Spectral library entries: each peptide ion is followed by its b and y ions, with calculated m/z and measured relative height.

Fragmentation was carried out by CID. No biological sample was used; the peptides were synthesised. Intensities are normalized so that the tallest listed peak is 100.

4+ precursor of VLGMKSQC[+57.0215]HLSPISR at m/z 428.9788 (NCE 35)
175.119=8 <y1>; 188.121=1 <y3 2+>; 213.160=100 <b2>; 236.648=30 <y4 2+>;
262.151=11 <y2>; 265.162=1 <b5 2+>; 270.181=2 <b3>; 270.492=2 <y7 3+>;
280.164=4 <y5 2+>; 323.836=1 <y8 3+>; 336.706=4 <y6 2+>; 375.235=12 <y3>;
385.532=10 <b10 3+>; 401.222=30 <b4>; 405.235=6 <y7 2+>; 414.542=26 <b11 3+>;
438.231=7 <y11 3+>; 446.893=3 <b12 3+>; 452.723=2 <b8 2+>; 472.288=48 <y4>;
481.911=10 <y12 3+>; 484.588=27 <b13 3+>; 521.252=15 <b9 2+>; 529.317=27 <b5>;
559.320=15 <y5>; 577.794=11 <b10 2+>; 592.796=5 <y10 2+>; 616.349=2 <b6>;
621.310=18 <b11 2+>; 656.843=7 <y11 2+>; 669.836=2 <b12 2+>; 672.404=5 <y6>;
722.363=1 <y12 2+>; 726.379=3 <b13 2+>; 744.407=2 <b7>; 750.874=1 <y13 2+>;
807.416=1 <y14 2+>; 904.438=1 <b8>; 969.493=1 <y8>; 1041.497=1 <b9>

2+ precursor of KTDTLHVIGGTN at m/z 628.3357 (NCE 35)
230.150=2 <b2>; 234.108=6 <y2>; 291.130=3 <y3>; 345.177=9 <b3>;
348.151=12 <y4>; 348.687=6 <b6 2+>; 349.185=6 <y7 2+>; 398.222=6 <b7 2+>;
446.225=5 <b4>; 454.764=6 <b8 2+>; 456.251=4 <y9 2+>; 461.235=38 <y5>;
483.274=9 <b9 2+>; 511.785=12 <b10 2+>; 513.764=3 <y10 2+>; 559.309=27 <b5>;
560.304=30 <y6>; 562.309=55 <b11 2+>; 564.288=9 <y11 2+>; 696.367=34 <b6>;
697.363=47 <y7>; 795.436=72 <b7>; 810.447=10 <y8>; 908.520=100 <b8>;
911.495=13 <y9>; 965.541=14 <b9>; 1022.563=10 <b10>; 1026.521=8 <y10>;
1123.611=8 <b11>; 1127.569=16 <y11>

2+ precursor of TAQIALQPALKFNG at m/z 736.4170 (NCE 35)
301.151=4 <b3>; 337.151=7 <y3>; 373.713=1 <y7 2+>; 414.235=6 <b4>;
465.246=25 <y4>; 485.272=10 <b5>; 494.285=2 <y9 2+>; 568.345=7 <b11 2+>;
578.330=9 <y5>; 586.345=4 <y11 2+>; 598.356=21 <b6>; 641.880=27 <b12 2+>;
649.367=15 <y6>; 650.375=11 <y12 2+>; 685.893=12 <y13 2+>; 698.901=100 <b13 2+>;
726.414=53 <b7>; 746.420=46 <y7>; 823.467=6 <b8>; 874.478=13 <y8>;
894.504=4 <b9>; 987.562=11 <y9>; 1007.588=29 <b10>; 1058.599=9 <y10>;
1135.683=21 <b11>; 1171.683=3 <y11>; 1282.752=12 <b12>; 1299.742=2 <y12>;
1370.779=1 <y13>

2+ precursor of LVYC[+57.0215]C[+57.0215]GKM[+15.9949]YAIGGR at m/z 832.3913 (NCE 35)
289.162=11 <y3>; 376.223=4 <b3>; 402.246=8 <y4>; 441.204=2 <b7 2+>;
456.242=5 <y8 2+>; 473.283=11 <y5>; 514.722=3 <b8 2+>; 536.254=3 <b4>;
636.346=17 <y6>; 644.783=35 <y11 2+>; 688.314=6 <b11 2+>; 696.284=7 <b5>;
726.315=100 <y12 2+>; 745.335=5 <b13 2+>; 753.306=6 <b6>; 775.849=9 <y13 2+>;
783.382=23 <y7>; 881.401=9 <b7>; 911.477=9 <y8>; 968.498=17 <y9>;
1028.436=7 <b8>; 1128.529=19 <y10>; 1191.500=6 <b9>; 1262.537=6 <b10>;
1288.560=12 <y11>; 1375.621=16 <b11>; 1432.642=2 <b12>; 1451.623=7 <y12>;
1489.664=2 <b13>

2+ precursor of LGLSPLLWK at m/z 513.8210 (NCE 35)
147.113=1 <y1>; 171.113=11 <b2>; 280.184=1 <y4 2+>; 284.197=17 <b3>;
328.710=8 <y5 2+>; 333.192=22 <y2>; 371.229=30 <b4>; 372.226=6 <y6 2+>;
428.768=29 <y7 2+>; 446.276=8 <y3>; 457.279=4 <y8 2+>; 468.282=5 <b5>;
559.360=2 <y4>; 581.366=5 <b6>; 656.413=93 <y5>; 694.450=19 <b7>;
743.445=100 <y6>; 856.529=40 <y7>; 880.529=18 <b8>; 913.551=34 <y8>

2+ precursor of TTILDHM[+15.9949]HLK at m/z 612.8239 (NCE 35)
203.103=5 <b2>; 260.197=9 <y2>; 316.187=10 <b3>; 341.179=4 <y5 2+>;
341.182=4 <b6 2+>; 397.256=13 <y3>; 398.692=6 <y6 2+>; 429.271=10 <b4>;
455.234=24 <y7 2+>; 483.229=19 <b8 2+>; 511.776=74 <y8 2+>; 539.771=38 <b9 2+>;
544.291=50 <y4>; 544.298=50 <b5>; 562.300=19 <y9 2+>; 681.350=100 <y5>;
681.357=100 <b6>; 796.377=61 <y6>; 828.392=9 <b7>; 909.461=48 <y7>;
965.451=25 <b8>; 1022.545=15 <y8>; 1078.535=27 <b9>; 1123.593=1 <y9>

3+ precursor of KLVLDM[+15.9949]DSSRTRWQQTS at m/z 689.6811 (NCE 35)
207.098=1 <y2>; 242.186=3 <b2>; 285.186=1 <b5 2+>; 335.156=1 <y3>;
341.255=3 <b3>; 358.704=1 <b6 2+>; 416.218=1 <b7 2+>; 454.339=3 <b4>;
463.215=1 <y4>; 503.250=4 <b9 2+>; 531.776=1 <y8 2+>; 569.366=7 <b5>;
575.292=2 <y9 2+>; 581.300=2 <b10 2+>; 618.808=50 <y10 2+>; 631.824=2 <b11 2+>;
649.294=6 <y5>; 676.321=3 <y11 2+>; 709.875=1 <b12 2+>; 716.401=1 <b6>;
749.839=28 <y12 2+>; 802.914=3 <b13 2+>; 805.395=1 <y6>; 807.352=20 <y13 2+>;
831.428=17 <b7>; 863.894=40 <y14 2+>; 866.944=3 <b14 2+>; 906.443=2 <y7>;
913.429=100 <y15 2+>; 918.460=8 <b8>; 930.973=3 <b15 2+>; 969.971=94 <y16 2+>;
1005.492=1 <b9>; 1062.544=1 <y8>; 1149.576=1 <y9>; 1161.593=1 <b10>;
1236.608=1 <y10>; 1262.641=1 <b11>

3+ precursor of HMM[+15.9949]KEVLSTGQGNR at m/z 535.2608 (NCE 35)
175.119=3 <y1>; 237.625=1 <y4 2+>; 266.135=1 <y5 2+>; 269.107=10 <b2>;
272.622=2 <b4 2+>; 289.162=1 <y2>; 316.659=4 <y6 2+>; 337.143=4 <b5 2+>;
346.183=17 <y3>; 360.175=3 <y7 2+>; 386.678=26 <b6 2+>; 416.142=8 <b3>;
416.717=7 <y8 2+>; 443.220=81 <b7 2+>; 474.242=17 <y4>; 486.736=21 <b8 2+>;
531.263=29 <y5>; 544.237=7 <b4>; 565.770=3 <b10 2+>; 594.820=3 <y11 2+>;
629.800=7 <b11 2+>; 632.311=46 <y6>; 658.310=7 <b12 2+>; 668.338=19 <y12 2+>;
673.280=5 <b5>; 715.332=4 <b13 2+>; 719.343=100 <y7>; 733.858=27 <y13 2+>;
772.348=10 <b6>; 832.427=22 <y8>; 885.432=10 <b7>; 931.496=3 <y9>;
972.464=3 <b8>; 1060.538=1 <y10>; 1130.533=1 <b10>

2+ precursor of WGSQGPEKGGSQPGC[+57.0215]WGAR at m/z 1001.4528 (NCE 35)
303.178=2 <y3>; 331.140=1 <b3>; 459.199=2 <b4>; 464.220=1 <b9 2+>;
489.257=5 <y4>; 516.220=2 <b5>; 536.246=1 <b11 2+>; 538.241=2 <y10 2+>;
566.751=1 <y11 2+>; 600.276=1 <b12 2+>; 613.273=2 <b6>; 630.799=2 <y12 2+>;
648.802=1 <b13 2+>; 649.287=5 <y5>; 677.313=1 <b14 2+>; 695.320=1 <y13 2+>;
706.309=8 <y6>; 742.315=8 <b7>; 743.846=8 <y14 2+>; 757.328=1 <b15 2+>;
772.357=20 <y15 2+>; 803.362=100 <y7>; 836.386=4 <y16 2+>; 870.410=22 <b8>;
878.878=1 <b17 2+>; 879.902=30 <y17 2+>; 908.413=15 <y18 2+>; 914.397=7 <b18 2+>;
927.432=8 <b9>; 931.420=12 <y8>; 984.453=17 <b10>; 1018.452=10 <y9>;
1071.485=5 <b11>; 1075.474=21 <y10>; 1132.495=98 <y11>; 1199.544=31 <b12>;
1260.590=27 <y12>; 1296.597=1 <b13>; 1353.618=2 <b14>; 1389.633=2 <y13>;
1486.686=14 <y14>; 1513.649=3 <b15>; 1543.707=18 <y15>; 1671.766=1 <y16>;
1699.728=3 <b16>; 1758.798=1 <y17>; 1827.787=4 <b18>